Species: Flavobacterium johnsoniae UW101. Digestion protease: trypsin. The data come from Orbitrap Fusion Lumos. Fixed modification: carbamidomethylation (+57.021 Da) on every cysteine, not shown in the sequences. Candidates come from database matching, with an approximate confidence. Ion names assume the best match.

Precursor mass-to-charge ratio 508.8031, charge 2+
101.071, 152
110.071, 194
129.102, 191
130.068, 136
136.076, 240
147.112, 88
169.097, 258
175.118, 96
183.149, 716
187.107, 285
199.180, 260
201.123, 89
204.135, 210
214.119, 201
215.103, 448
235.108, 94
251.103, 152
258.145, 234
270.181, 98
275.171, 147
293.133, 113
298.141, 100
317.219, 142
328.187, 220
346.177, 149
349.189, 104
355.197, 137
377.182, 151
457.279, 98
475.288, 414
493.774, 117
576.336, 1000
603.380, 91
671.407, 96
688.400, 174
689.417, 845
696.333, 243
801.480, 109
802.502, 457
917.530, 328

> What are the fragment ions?
147.112 [y1 +K] | 204.135 [y2 +G] | 317.219 [y3 +L] | 475.288 [y5 +GT] | 576.336 [y6 +T] | 689.417 [y7 +I] | 802.502 [y8 +I] | 917.530 [y9 +D] | 215.103 [b2 +VD] | 328.187 [b3 +I] | 129.102 [y1-H2O] | 457.279 [y5-H2O] | 671.407 [y7-H2O] | 187.107 [a2]

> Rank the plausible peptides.
VDIITGTLGK
Estimated confidence: 99%